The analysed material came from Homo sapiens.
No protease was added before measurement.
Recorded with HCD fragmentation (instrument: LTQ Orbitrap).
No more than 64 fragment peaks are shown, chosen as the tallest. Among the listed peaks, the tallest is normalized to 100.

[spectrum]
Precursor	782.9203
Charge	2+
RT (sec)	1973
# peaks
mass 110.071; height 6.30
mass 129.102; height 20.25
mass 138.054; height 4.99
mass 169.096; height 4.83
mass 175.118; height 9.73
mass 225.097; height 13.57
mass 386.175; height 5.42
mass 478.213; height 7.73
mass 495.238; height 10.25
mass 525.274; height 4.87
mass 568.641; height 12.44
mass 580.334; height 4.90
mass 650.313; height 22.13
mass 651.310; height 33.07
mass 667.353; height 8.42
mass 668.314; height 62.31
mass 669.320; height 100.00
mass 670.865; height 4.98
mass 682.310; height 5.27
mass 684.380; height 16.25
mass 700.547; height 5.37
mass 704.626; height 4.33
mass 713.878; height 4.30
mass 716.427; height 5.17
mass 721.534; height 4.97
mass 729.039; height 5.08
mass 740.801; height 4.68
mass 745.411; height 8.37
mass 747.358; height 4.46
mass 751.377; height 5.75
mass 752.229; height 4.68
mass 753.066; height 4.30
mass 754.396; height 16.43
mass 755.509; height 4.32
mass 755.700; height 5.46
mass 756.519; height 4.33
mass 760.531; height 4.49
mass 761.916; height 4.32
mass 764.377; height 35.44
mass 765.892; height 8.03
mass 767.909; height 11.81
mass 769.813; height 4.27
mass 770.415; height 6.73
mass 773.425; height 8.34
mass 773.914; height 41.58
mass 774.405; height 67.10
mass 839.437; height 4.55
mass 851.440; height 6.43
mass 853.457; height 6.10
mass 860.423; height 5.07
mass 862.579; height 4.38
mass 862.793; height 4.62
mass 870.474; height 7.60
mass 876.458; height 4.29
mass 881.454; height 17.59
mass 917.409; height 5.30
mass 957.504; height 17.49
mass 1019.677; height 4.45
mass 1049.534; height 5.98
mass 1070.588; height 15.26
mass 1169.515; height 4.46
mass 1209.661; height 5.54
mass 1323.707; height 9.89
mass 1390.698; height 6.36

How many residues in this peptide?
Number of residues: 14.

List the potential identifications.
#1 SHNRISSVPAINNR - 99%

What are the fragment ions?
110.071 imm. H; 169.096 int PA; 175.118 y1; 225.097 b2; 386.175 y3-NH3; 478.213 b4-NH3; 495.238 b4; 525.274 b10^2; 667.353 y6-NH3; 670.865 y12^2; 684.380 y6; 764.377 b7-H2O; 773.914 prec-H2O^2; 774.405 prec-NH3^2; 853.457 a8; 870.474 y8; 881.454 b8; 957.504 y9; 1049.534 b10; 1070.588 y10; 1209.661 y11-NH3; 1323.707 y12-NH3; 1390.698 b13

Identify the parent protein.
Prolargin (PRELP, P51888), residues 299 to 312.

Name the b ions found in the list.
b2, b4, b8, b10 and b13.

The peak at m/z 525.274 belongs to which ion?
m/z 525.274 represents b10^2, namely the first 10 residues (SHNRISSVPA), charge 2+.

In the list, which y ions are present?
y1, y6, y8, y9, y10 and y12.